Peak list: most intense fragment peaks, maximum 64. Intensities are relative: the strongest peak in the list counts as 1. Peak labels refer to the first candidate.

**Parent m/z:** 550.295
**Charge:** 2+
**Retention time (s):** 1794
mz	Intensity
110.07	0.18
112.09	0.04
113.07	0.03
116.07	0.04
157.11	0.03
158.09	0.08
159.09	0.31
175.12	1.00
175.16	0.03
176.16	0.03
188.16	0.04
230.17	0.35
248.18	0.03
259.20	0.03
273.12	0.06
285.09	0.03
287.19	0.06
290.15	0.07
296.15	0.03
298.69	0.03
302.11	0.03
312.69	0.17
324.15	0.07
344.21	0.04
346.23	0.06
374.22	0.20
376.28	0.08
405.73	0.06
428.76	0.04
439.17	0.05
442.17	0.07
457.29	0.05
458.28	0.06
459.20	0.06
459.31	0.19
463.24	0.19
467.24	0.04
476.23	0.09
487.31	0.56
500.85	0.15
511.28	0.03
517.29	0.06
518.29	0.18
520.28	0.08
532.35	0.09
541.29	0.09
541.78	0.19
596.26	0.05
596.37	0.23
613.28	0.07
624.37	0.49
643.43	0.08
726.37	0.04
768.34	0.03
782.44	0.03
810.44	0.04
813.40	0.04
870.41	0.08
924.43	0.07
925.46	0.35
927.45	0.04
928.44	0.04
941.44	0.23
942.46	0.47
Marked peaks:
175.12	y_1
290.15	y_2
476.23	y_3
613.28	y_4
726.37	y_5
813.40	y_6
287.19	b_1
374.22	b_2
487.31	b_3
624.37	b_4
312.69	b_4 2+
810.44	b_5
405.73	b_5 2+
925.46	b_6
463.24	b_6 2+
157.11	y_1-H2O
158.09	y_1-NH3
273.12	y_2-NH3
459.20	y_3-NH3
596.26	y_4-NH3
259.20	a_1
346.23	a_2
459.31	a_3
596.37	a_4
782.44	a_5
541.29	prec-H2O 2+
541.78	prec-NH3 2+
296.15	internal-HW-CO
302.11	internal-WD
324.15	internal-HW
439.17	internal-HWD
110.07	immonium H
112.09	immonium R-NH3
159.09	immonium W
230.17	intact tag
Assignment: [+229.1629]-GSLHWDR [near certain]
Elemental formula: C46[13C]4H75N14[15N]O13
Explained intensity: 71%
Protein: 5'-nucleotidase domain containing 2 (Nt5dc2, A0A2I3BR81)
Position in protein: 351-357

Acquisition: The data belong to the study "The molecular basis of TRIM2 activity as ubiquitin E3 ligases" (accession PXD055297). The study covers Homo sapiens and Mus musculus. The sample: method: TMT isobaric labelling, high pH reversed-phase fractionation, nanoLC-MS/MS DDA; fraction: fraction 10. Proteolysis was carried out with trypsin. Fragmentation = HCD.